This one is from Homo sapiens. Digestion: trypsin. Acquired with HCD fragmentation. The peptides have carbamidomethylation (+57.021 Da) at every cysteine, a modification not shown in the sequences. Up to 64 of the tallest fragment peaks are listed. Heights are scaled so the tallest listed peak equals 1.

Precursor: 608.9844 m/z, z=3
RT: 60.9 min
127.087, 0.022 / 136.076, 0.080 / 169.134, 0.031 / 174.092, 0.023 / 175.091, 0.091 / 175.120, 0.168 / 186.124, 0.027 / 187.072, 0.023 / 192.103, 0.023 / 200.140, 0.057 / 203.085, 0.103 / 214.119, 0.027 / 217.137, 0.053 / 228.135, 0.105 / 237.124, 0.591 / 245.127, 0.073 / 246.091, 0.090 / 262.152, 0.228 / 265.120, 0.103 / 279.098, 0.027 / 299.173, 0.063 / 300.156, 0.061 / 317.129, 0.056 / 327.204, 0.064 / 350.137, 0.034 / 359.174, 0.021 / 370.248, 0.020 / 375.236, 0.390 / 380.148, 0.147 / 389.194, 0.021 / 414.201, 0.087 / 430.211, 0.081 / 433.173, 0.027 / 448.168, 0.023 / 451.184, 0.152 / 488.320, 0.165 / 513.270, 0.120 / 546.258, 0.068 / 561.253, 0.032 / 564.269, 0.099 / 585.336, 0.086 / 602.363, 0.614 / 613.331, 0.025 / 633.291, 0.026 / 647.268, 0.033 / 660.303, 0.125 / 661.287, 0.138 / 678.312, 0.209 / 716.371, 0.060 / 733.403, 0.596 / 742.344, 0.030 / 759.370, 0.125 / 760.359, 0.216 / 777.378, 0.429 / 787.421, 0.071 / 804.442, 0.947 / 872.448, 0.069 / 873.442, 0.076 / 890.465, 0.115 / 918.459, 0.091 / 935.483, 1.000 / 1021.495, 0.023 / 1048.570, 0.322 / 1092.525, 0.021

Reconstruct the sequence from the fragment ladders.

Precursor m/z = 608.9844, charge = 3+, neutral mass = 1823.931 Da.

The y series is read from the C-terminus and starts from water plus a proton (19.018):
y1 175.120: +156.102 = R
y2 262.152: +87.032 = S
y3 375.236: +113.084 = L/I
y4 488.320: +113.084 = L/I
y5 602.363: +114.043 = N
y6 733.403: +131.040 = M
y7 804.442: +71.039 = A
y8 935.483: +131.041 = M
y9 1048.570: +113.087 = L/I
The gap from the last y ion to the whole peptide (MH+) is 776.37, which corresponds to a gap that this step does not resolve

b fragments, read from the N-terminus, starting with one proton (1.007):
b2 265.120: +264.113 = maybe T + Y; order not shown
b3 380.148: +115.028 = D
b4 451.184: +71.036 = A
b5 564.269: +113.085 = L/I
b6 678.312: +114.043 = N
b7 777.378: +99.066 = V
b8 890.465: +113.087 = L/I
b9 1021.495: +131.030 = M

These steps get as far as <264.113>DALNVLMAMNLLSR, leaving the gaps open. Read L as L or I.

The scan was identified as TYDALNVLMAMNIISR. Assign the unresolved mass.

264.113 = TY (calculated 264.111)
The peptide's calculated mass is 1823.927 Da.

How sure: high
Marked peaks: {"y8": 935.483, "y7": 804.442, "y5": 602.363, "y6": 733.403, "a2": 237.124, "b7": 777.378, "y3": 375.236, "y9": 1048.570, "y2": 262.152, "b7-17": 760.359, "b6": 678.312, "y1": 175.120, "y4": 488.320, "b4": 451.184, "b3": 380.148, "b6-17": 661.287, "b7-18": 759.370, "b6-18": 660.303, "b8": 890.465, "LN internal": 228.135, "b2": 265.120, "MA internal": 203.085, "b5": 564.269, "y8-17": 918.459, "MA-28 internal": 175.091, "MN internal": 246.091, "DALN internal": 414.201, "y5-17": 585.336, "AMNI internal": 430.211, "Y immonium": 136.076, "b8-17": 873.442, "y2-17": 245.127, "y7-17": 787.421, "b8-18": 872.448, "b5-18": 546.258, "LNV internal": 327.204, "ALN internal": 299.173, "DAL internal": 300.156, "y6-17": 716.371, "LN-28 internal": 200.140, "AMN internal": 317.129, "YDA internal": 350.137, "NV internal": 214.119, "YD internal": 279.098, "NV-28 internal": 186.124, "b4-18": 433.173, "MAMN internal": 448.168, "DA internal": 187.072, "b9": 1021.495, "MNI internal": 359.174}